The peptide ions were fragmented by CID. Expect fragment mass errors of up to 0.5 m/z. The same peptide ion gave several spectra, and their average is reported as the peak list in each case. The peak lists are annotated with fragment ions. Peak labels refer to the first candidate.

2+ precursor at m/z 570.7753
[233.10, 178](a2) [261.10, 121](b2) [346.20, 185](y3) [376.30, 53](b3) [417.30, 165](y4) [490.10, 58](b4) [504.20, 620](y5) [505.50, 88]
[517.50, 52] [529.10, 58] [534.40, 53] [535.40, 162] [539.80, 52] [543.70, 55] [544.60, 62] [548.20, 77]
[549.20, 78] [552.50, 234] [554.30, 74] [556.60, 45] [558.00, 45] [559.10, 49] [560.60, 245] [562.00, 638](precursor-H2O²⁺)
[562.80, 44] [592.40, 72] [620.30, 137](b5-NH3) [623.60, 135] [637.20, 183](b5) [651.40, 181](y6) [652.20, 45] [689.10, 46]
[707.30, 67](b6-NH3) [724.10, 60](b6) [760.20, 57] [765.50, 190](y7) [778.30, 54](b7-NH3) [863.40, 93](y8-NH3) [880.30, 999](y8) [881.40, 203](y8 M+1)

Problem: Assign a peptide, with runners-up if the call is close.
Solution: FIDNFSAGNR, probability 99%

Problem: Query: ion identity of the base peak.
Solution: m/z 880.30 is assigned as y8, that is, the last 8 residues (DNFSAGNR), charge 1+.

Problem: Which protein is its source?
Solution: Uncharacterized protein C4B3.18 (SPCC4B3.18, Q9USK7), residues 59 to 68.

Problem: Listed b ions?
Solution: b2, b3, b4, b5 and b6.

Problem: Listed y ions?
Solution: y3, y4, y5, y6, y7 and y8.